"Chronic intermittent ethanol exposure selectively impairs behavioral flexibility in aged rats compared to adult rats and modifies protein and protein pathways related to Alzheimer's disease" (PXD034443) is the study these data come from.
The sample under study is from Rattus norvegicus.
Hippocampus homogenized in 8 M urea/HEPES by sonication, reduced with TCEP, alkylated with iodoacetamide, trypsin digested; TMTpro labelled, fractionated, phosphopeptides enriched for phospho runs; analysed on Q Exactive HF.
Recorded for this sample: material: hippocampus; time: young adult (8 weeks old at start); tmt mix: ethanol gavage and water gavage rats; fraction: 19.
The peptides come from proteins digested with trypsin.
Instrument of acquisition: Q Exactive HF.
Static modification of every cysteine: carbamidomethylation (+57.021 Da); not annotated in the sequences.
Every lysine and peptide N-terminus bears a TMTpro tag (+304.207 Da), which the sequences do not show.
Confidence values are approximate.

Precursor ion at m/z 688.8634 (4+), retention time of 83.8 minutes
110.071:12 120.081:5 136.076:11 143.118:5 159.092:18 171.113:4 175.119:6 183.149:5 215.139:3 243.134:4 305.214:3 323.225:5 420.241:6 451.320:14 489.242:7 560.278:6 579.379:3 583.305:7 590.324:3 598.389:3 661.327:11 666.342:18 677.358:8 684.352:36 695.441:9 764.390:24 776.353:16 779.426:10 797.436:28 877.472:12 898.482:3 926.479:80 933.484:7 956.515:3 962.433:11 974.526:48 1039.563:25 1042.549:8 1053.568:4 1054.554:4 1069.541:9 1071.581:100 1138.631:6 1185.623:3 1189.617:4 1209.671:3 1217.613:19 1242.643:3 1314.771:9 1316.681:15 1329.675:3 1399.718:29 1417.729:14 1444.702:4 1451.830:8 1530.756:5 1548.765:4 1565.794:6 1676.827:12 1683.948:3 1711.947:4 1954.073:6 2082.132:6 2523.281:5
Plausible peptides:
- DYTIEIVAVDSGNPPLSSTNSLR - 0.99
Modified residues: only the fixed ones | Precursor mass error: -0.2 ppm | Bonds covered: 19 of 22 | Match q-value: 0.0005
Annotation: 136.08 = Y immonium; 143.12 = int VA-CO; 171.11 = int VA; 175.12 = y1+; 215.14 = int TI; 243.13 = int IE; 305.21 = whole tag; 420.24 = b1+; 583.31 = b2+; 590.32 = y5+; 666.34 = b3-H2O+; 677.36 = y6+; 684.35 = b3+; 764.39 = y7+; 779.43 = b4-H2O+; 797.44 = b4+; 877.47 = y8+; 898.48 = a5+; 926.48 = b5+; 956.52 = y9-H2O+; 974.53 = y9+; 1039.56 = b6+; 1053.57 = y10-H2O+; 1054.55 = y10-NH3+; 1071.58 = y10+; 1138.63 = b7+; 1185.62 = y11+; 1209.67 = b8+; 1242.64 = y12+; 1329.68 = y13+; 1444.70 = y14+